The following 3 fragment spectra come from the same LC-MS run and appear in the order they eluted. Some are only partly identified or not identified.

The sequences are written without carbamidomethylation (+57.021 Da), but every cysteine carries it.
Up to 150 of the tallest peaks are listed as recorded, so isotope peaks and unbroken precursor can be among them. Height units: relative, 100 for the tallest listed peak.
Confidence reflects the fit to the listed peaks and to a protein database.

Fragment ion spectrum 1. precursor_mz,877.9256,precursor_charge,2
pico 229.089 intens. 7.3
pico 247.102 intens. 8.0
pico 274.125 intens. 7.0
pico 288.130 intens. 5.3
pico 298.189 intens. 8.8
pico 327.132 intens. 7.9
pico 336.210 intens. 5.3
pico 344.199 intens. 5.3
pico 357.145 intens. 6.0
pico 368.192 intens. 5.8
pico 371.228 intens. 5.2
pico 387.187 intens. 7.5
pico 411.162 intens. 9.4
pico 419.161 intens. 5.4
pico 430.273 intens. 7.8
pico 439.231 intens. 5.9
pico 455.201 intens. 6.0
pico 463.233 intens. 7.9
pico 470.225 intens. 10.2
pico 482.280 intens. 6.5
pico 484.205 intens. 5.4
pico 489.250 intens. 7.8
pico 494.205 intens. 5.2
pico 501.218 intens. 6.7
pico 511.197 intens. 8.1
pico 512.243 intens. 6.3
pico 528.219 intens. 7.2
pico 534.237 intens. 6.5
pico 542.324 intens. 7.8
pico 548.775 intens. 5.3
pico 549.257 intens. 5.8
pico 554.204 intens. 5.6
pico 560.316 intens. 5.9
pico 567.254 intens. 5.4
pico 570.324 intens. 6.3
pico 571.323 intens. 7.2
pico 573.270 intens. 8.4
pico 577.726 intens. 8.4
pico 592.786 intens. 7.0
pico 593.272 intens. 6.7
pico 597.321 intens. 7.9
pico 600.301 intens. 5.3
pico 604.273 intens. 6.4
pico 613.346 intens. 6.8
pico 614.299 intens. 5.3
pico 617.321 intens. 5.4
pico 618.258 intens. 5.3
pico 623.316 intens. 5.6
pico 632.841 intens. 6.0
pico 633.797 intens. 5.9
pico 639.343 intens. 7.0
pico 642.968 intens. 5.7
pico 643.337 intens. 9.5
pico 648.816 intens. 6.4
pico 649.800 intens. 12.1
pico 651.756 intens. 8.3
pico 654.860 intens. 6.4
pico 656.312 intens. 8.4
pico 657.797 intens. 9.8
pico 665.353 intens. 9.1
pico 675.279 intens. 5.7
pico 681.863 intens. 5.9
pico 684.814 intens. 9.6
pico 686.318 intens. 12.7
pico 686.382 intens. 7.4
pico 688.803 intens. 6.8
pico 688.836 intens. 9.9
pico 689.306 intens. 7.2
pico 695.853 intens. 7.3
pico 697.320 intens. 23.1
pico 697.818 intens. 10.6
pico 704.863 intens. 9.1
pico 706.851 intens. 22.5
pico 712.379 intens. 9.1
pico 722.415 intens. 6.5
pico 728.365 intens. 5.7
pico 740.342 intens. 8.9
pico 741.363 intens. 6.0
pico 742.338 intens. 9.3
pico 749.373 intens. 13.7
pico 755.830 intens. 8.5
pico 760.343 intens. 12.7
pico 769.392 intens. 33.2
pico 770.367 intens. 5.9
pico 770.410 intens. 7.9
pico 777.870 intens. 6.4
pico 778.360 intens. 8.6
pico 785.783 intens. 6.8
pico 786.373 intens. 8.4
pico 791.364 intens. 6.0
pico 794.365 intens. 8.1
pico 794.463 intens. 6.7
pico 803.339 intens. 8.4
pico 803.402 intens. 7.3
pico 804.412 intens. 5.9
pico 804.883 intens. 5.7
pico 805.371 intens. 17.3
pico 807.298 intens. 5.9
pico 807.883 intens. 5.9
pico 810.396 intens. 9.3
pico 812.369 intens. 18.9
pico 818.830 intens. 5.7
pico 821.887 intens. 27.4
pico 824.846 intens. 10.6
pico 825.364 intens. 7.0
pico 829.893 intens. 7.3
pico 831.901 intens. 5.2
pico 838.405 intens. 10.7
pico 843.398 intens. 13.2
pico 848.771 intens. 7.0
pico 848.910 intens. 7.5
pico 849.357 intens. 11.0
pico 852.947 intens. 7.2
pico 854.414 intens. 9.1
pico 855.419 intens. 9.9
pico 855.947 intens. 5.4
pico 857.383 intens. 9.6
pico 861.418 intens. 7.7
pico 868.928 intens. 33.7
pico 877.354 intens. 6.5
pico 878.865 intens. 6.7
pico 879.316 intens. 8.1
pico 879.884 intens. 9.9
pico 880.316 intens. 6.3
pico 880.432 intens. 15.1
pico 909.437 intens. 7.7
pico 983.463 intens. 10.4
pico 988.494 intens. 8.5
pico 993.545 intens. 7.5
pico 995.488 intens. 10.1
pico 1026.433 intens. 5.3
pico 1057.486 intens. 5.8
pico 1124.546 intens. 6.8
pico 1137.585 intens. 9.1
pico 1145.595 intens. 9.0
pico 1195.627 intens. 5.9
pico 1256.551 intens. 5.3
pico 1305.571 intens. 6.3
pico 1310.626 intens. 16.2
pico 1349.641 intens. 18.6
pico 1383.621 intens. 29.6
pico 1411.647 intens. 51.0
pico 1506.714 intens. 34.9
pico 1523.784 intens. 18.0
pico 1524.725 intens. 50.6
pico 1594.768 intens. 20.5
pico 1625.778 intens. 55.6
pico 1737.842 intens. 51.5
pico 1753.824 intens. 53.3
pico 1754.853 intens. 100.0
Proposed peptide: no peptide assigned

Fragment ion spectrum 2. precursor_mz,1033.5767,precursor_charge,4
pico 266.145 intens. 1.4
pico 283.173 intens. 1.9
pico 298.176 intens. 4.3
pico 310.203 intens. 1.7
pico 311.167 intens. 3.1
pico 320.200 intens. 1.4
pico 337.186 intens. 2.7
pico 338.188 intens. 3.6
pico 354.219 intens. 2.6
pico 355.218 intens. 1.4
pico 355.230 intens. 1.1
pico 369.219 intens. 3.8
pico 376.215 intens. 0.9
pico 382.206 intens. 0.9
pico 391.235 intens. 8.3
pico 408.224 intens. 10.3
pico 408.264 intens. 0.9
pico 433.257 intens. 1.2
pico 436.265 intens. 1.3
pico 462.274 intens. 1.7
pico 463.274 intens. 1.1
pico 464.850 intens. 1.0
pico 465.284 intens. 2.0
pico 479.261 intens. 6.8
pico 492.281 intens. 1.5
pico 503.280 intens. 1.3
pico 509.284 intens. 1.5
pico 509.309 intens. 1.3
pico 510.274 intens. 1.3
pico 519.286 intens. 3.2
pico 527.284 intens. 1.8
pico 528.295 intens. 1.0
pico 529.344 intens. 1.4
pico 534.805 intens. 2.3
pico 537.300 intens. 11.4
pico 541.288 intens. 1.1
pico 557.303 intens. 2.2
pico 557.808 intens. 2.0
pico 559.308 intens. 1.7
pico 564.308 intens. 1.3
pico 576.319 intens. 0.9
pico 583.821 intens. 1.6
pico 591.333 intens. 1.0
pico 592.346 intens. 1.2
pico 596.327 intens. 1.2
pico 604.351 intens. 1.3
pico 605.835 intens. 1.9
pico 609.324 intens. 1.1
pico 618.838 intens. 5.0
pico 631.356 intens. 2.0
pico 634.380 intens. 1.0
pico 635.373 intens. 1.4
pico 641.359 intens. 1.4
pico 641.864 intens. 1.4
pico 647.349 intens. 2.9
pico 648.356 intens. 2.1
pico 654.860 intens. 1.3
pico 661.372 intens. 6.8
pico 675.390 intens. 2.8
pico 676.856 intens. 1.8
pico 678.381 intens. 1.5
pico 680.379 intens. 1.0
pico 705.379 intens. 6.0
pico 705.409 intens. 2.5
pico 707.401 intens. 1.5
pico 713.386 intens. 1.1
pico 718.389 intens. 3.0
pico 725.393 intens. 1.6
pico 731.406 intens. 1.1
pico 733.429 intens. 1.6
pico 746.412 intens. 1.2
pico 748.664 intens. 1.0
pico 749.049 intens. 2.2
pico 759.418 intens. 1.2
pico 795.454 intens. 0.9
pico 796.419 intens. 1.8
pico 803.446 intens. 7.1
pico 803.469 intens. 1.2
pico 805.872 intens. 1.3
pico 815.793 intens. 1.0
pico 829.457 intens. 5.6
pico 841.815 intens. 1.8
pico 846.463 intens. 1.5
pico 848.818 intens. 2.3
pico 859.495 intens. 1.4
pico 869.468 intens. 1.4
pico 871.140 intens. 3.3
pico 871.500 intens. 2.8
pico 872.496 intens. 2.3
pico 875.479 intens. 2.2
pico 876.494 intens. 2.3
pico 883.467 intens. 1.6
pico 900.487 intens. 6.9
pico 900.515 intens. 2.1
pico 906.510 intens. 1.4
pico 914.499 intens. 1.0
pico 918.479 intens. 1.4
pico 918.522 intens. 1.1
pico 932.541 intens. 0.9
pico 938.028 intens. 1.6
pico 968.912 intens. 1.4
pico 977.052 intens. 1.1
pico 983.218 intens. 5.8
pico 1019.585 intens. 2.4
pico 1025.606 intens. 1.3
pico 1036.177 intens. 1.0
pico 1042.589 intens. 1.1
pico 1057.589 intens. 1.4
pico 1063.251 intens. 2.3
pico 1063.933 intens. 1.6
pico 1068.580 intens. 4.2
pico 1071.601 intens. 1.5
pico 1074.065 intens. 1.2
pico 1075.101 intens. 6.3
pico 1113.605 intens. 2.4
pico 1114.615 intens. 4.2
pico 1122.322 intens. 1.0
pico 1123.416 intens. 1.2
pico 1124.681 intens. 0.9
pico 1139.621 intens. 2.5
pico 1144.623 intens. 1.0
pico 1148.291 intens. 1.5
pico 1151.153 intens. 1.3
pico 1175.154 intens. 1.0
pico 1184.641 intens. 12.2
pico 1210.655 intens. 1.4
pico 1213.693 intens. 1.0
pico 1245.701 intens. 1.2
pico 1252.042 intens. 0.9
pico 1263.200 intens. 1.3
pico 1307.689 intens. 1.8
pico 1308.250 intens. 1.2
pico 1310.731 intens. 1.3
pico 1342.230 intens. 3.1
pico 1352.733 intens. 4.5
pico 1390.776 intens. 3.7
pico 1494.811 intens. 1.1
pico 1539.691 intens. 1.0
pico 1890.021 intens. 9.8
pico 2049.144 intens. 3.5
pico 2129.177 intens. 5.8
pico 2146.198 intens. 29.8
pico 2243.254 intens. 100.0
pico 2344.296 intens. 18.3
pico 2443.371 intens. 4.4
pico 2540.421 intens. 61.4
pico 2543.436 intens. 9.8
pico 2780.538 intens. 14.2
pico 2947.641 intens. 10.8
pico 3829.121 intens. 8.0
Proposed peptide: unidentified

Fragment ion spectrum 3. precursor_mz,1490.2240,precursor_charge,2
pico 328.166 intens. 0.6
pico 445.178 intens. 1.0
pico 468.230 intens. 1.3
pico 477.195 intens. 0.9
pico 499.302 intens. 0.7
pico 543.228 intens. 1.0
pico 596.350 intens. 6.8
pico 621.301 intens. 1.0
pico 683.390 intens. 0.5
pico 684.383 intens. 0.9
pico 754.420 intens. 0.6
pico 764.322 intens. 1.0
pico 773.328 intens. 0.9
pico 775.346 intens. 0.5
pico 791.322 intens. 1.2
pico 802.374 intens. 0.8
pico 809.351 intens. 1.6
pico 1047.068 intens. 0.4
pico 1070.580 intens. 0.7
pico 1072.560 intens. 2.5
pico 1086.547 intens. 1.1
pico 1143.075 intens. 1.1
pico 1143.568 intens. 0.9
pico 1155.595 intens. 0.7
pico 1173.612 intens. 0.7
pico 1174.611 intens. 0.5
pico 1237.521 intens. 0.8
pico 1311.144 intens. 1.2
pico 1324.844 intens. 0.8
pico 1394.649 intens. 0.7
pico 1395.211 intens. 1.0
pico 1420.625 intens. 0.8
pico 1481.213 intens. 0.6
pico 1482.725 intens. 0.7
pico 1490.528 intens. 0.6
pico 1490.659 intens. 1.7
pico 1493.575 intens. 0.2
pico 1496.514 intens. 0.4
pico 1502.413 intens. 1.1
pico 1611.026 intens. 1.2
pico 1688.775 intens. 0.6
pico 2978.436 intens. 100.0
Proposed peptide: no peptide assigned
Part of the spectrum fits: AEEFAFNPSQDLATGNLTGFNASPPVAGR [z=2] - 477.20 (b4+), 499.30 (y5+), 596.35 (y6+), 754.42 (y8+), 809.35 (b7+), 1072.56 (y11+)

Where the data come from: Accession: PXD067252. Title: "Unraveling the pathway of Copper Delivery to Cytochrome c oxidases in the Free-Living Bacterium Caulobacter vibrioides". Biological source: Caulobacter vibrioides NA1000. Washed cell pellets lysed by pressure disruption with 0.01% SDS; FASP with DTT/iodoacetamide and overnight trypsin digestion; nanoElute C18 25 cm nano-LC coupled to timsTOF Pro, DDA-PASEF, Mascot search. Recorded for this sample: strain: NA1000; material: whole cells. Proteins were digested with trypsin. What were the spectra measured on? timsTOF Pro.